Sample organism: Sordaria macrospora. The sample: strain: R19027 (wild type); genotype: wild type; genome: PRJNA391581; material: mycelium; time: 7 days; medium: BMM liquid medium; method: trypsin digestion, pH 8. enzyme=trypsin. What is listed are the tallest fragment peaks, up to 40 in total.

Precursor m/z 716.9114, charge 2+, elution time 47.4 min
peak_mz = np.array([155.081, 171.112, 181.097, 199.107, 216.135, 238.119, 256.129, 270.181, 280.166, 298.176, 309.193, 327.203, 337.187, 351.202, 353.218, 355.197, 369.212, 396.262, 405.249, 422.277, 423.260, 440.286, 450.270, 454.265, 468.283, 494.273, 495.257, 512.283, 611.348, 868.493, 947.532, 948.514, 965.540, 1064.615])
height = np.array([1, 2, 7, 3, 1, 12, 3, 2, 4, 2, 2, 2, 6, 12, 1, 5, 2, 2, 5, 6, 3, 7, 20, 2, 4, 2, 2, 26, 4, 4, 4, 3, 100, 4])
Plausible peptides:
- LGPTVPGTVVPNGPK (confidence 90%)
Monoisotopic mass: 1431.8086 Da
Mass error: -0.2 ppm
Share of listed intensity explained: 88%
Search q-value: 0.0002
From protein: 2-methylcitrate dehydratase (SMACR_01359, A0A8S8ZW27)
Protein positions: 130-144
Protein's organism: Sordaria macrospora
Neutral mass: 1431.808 Da
Peptide ends: one end was not made by the enzyme
Annotation:
155.08,GP internal
171.11,b2
181.10,PT-H2O internal
199.11,PT internal
238.12,GPT-H2O internal
256.13,GPT internal
280.17,PTV-H2O internal
298.18,PTV internal
351.20,b4-H2O
355.20,GPTV internal
369.21,b4
440.29,a5
450.27,b5-H2O
454.27,PGTVV internal
468.28,b5
495.26,y5-NH3
512.28,y5
611.35,y6
868.49,y9
947.53,y10-H2O
948.51,y10-NH3
965.54,y10
1064.62,y11